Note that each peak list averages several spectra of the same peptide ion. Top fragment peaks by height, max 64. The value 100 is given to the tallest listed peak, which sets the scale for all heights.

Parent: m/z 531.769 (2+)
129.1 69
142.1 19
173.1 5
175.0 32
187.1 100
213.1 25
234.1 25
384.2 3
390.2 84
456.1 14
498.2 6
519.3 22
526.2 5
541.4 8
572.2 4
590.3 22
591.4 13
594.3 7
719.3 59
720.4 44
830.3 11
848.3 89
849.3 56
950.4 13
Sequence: LTEEAEGVSK (prob. 0.99)
Modifications: none
Intensity explained: 76%
Labelled peaks:
234.1: y2
390.2: y4
519.3: y5
590.3: y6
719.3: y7
848.3: y8
129.1: y1-H2O
572.2: y6-H2O
830.3: y8-H2O
456.1: b4-NH3
526.2: b5-H2O
187.1: a2
849.3: y8 iso1

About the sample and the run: The biological source of the sample is Zea mays. The spectra were recorded with HCD fragmentation. Fragment tolerance: 0.5 m/z.